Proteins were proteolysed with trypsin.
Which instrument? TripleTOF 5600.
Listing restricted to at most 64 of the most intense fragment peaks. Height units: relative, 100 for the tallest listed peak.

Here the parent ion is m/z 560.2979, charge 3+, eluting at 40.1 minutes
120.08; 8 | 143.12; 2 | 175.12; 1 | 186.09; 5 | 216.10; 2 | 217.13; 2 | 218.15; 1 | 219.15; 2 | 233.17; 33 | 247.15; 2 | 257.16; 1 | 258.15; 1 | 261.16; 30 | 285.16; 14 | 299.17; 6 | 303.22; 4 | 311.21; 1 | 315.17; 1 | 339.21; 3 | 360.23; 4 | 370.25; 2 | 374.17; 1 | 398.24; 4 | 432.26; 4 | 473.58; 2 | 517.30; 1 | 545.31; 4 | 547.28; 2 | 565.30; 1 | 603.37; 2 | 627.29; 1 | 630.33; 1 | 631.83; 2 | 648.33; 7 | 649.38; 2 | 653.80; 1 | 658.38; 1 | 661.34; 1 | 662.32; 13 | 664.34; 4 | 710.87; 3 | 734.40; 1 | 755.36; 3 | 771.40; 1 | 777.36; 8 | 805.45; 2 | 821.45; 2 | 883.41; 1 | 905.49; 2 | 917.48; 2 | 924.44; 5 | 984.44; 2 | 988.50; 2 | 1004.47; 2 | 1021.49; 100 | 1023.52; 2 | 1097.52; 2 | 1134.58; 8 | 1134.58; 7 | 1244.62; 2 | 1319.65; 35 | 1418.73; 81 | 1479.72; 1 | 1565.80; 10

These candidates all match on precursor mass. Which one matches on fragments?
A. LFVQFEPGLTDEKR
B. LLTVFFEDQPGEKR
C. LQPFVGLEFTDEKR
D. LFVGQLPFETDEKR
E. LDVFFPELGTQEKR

Answer: D
Per candidate, the matched b and y ions number 10 for A, 4 for B, 8 for C, 17 for D and 5 for E.

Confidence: high
Fragment annotation:
  1021.49 y_8
  1418.73 y_12
  1319.65 y_11
  233.17 a_2
  261.16 b_2
  285.16 int(VGQ)
  1565.80 y_13
  777.36 y_6
  1134.58 y_9
  120.08 imm. F
  648.33 y_5
  299.17 int(GQL)
  186.09 int(GQ)
  924.44 y_7
  303.22 y_2
  360.23 b_3
  432.26 y_3
  398.24 int(VGQL)
  545.31 b_5
  219.15 int(FV-CO)
  631.83 y_10^2
  1004.47 y_8-NH3
  247.15 int(FV)
  547.28 y_4
  1244.62 y_10-H2O
  473.58 y_12^3
  658.38 b_6
  374.17 int(PFE)
  630.33 y_5-H2O
  175.12 y_1